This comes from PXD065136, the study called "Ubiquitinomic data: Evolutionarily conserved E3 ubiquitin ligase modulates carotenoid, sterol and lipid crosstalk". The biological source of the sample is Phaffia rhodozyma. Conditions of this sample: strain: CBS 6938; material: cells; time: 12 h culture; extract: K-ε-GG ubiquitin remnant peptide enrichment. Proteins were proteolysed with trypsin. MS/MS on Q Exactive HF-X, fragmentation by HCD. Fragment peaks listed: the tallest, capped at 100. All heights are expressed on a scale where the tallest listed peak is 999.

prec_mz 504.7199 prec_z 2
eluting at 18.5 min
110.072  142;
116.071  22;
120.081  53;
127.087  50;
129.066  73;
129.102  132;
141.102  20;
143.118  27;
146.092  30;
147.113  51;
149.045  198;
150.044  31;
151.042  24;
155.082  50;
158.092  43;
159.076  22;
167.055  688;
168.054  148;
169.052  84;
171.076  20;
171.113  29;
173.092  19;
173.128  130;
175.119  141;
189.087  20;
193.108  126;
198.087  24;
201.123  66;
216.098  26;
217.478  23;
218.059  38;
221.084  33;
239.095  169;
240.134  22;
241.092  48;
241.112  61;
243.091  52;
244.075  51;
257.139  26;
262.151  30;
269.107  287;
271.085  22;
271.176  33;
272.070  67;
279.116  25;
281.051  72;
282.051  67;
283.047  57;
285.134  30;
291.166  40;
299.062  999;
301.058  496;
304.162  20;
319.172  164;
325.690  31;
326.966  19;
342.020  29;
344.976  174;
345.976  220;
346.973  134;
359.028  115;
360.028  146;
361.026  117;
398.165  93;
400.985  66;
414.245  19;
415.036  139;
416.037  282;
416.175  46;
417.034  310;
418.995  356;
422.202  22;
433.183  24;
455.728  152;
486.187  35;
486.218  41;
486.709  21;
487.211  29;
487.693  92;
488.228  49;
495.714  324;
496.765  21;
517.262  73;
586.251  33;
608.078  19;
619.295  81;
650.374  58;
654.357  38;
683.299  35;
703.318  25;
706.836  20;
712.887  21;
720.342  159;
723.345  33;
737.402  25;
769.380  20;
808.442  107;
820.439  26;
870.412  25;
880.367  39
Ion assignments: 495.71 -> prec-18^2+ | 319.17 -> y3 | 720.34 -> y6 | 175.12 -> y1 | 619.30 -> y5 | 272.07 -> b2-17 | 488.23 -> y4-17 | 158.09 -> y1-17 | 880.37 -> y7 | 262.15 -> y2 | 703.32 -> y6-17 | 271.09 -> b2-18
What it could be:
1. QC(cam)TNWGSR [90%]
PTMs: carbamidomethylation on C2
Monoisotopic mass: 1007.4243 Da
Mass error: +0.9 ppm
Matched intensity: 12%
Source protein: Mitochondrial carrier (A0A0F7SJV1)